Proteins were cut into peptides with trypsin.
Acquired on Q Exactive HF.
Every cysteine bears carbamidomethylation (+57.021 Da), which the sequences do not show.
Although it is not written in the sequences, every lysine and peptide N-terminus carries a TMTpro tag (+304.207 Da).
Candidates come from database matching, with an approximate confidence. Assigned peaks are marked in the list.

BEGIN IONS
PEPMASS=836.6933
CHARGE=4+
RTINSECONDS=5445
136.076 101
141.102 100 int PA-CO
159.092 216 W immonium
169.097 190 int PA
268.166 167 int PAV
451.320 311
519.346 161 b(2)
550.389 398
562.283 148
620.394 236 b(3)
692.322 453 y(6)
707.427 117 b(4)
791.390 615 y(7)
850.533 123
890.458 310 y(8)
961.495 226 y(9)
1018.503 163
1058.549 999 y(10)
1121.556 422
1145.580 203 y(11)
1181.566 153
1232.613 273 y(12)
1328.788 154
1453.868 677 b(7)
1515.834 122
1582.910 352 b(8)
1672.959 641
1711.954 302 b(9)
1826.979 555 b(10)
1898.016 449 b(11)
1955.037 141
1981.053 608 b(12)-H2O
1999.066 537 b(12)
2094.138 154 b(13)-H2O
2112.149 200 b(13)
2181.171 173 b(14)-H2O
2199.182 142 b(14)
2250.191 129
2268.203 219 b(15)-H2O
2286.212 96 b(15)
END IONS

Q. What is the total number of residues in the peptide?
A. 25 residues in total.

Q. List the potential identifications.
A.
* TITSQWKEEDATLSSPAVVMPTMGR	confident, 99%

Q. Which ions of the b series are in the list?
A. b2, b3, b4, b7, b8, b9, b10, b11, b12, b13, b14 and b15.

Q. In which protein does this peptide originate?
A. Methylmalonate-semialdehyde/malonate-semialdehyde dehydrogenase [acylating], mitochondrial (Aldh6a1, Q02253), residues 511 to 535.

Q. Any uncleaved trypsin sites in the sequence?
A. It contains 1, located after K7.